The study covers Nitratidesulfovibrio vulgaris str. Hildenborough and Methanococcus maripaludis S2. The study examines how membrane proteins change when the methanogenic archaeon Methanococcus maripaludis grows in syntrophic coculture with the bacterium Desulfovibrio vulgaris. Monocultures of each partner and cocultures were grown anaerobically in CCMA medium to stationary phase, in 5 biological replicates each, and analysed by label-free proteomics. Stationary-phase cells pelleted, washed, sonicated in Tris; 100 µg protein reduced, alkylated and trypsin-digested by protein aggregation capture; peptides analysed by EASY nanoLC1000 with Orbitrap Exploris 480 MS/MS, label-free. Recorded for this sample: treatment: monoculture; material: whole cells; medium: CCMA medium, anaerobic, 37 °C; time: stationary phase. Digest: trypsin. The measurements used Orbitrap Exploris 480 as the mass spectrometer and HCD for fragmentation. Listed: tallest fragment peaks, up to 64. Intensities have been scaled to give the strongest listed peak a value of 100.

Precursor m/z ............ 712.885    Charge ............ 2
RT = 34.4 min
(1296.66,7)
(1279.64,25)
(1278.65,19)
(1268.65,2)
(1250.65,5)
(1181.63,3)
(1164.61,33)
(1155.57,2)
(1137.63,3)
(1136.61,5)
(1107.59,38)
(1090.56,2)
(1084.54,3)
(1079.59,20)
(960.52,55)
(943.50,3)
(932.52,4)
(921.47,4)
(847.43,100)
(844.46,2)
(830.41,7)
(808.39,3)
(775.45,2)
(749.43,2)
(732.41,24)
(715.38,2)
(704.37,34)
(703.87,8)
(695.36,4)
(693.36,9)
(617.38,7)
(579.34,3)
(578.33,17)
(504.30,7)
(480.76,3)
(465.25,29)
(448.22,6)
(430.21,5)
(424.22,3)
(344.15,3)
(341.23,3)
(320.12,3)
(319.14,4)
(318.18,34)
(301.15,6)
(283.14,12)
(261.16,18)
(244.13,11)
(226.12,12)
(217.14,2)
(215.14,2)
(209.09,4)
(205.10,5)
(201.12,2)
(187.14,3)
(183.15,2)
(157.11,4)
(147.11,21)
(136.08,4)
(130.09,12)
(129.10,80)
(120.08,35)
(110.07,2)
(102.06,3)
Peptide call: RLAYLDDIFGNK 99%
Mods: none | Chemical formula: C65H101N17O19 | Matched intensity: 87% | Protein match: Alanine dehydrogenase (ald, Q6LX40) | Protein's organism: Methanococcus maripaludis | Residues whose order the peaks leave open: none
Interpreted peaks:
147.11  y1
261.16  y2
318.18  y3
465.25  y4
578.33  y5
693.36  y6
808.39  y7
921.47  y8
1084.54  y9
1155.57  y10
1268.65  y11
341.23  b3
504.30  b4
617.38  b5
732.41  b6
847.43  b7
424.22  b7^2
960.52  b8
480.76  b8^2
1107.59  b9
1164.61  b10
1278.65  b11
129.10  y1-H2O
130.09  y1-NH3
244.13  y2-NH3
301.15  y3-NH3
448.22  y4-NH3
1250.65  y11-H2O
715.38  b6-NH3
830.41  b7-NH3
943.50  b8-NH3
1090.56  b9-NH3
932.52  a8
1079.59  a9
1136.61  a10
703.87  p-H2O^2
704.37  p-NH3^2
205.10  internal-FG
319.14  internal-FGN
344.15  internal-LDD
120.08  imm F
136.08  imm Y